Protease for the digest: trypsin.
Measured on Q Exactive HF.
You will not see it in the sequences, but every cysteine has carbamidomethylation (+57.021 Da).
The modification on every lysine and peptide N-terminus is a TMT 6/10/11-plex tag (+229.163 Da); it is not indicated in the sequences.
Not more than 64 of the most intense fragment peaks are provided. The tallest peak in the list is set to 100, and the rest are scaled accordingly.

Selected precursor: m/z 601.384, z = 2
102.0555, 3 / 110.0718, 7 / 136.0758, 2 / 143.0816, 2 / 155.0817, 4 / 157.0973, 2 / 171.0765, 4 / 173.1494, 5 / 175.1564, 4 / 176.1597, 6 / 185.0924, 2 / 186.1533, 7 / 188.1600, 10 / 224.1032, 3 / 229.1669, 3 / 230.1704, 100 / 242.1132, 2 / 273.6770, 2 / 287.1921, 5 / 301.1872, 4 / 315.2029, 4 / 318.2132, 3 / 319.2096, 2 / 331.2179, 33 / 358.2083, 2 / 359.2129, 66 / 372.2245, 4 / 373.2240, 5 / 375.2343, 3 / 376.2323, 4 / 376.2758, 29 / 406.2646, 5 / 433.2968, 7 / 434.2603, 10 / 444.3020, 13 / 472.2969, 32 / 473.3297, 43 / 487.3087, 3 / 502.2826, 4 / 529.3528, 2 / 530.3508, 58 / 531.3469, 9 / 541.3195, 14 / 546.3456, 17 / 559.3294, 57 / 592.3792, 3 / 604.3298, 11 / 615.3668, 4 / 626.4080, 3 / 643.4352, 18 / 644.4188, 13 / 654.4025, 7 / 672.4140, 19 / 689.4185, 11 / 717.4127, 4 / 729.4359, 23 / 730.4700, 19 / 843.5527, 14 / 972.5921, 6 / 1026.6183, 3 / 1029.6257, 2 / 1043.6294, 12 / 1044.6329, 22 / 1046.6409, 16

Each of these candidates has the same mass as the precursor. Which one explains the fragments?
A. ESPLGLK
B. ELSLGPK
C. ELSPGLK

Option B. How many b and y ions does each candidate match? 3 for A, 11 for B and 7 for C.

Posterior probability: 0.99
Marked peaks: y1 (376.28) | y2 (473.33) | y3 (530.35) | y4 (643.44) | y5 (730.47) | y6 (843.55) | b1 (359.21) | b2 (472.30) | b3 (559.33) | b4 (672.41) | b5 (729.44) | y4-NH3 (626.41) | b3-H2O (541.32) | b4-H2O (654.40) | a1 (331.22) | a2 (444.30) | a4 (644.42) | parent-H2O²⁺ (592.38) | internal GP (155.08) | immonium E (102.06) | cleaved tag (230.17)